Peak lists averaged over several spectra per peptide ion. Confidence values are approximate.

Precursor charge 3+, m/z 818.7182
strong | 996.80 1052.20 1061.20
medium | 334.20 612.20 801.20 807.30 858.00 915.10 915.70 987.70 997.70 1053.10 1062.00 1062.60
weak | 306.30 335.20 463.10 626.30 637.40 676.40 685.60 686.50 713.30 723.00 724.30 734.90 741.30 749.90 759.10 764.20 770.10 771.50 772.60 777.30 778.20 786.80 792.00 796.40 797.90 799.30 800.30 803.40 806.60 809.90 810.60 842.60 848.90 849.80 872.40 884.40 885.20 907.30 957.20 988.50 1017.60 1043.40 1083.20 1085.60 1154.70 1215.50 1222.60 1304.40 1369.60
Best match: FWEYDNTEFPQILTAEWHK
Estimated confidence: 99%
Modifications: none
Intensity explained: 56%
Cleavages seen: 10 of 18
Source protein: Uncharacterized protein C4C3.09 (SPBC4C3.09, O43062)
Position in protein: 344-362
Protein's organism: Schizosaccharomyces pombe
Fragment ions:
  1061.20 y17 2+
  996.80 y16 2+
  1052.20 y17-H2O 2+
  915.10 y15 2+
  612.20 y10 2+
  334.20 b2
  987.70 y16-H2O 2+
  685.60 y11 2+
  884.40 y7
  771.50 y6
  800.30 y13 2+
  463.10 b3
  741.30 b5
  749.90 y12 2+
  306.30 a2
  842.60 b13 2+
  626.30 b4
  1085.60 b8
  772.60 y6 isotope
  1222.60 y10

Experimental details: Origin (species): Schizosaccharomyces pombe. The fragments were produced by CID. Low-resolution MS/MS; allow 0.5 m/z on fragment masses.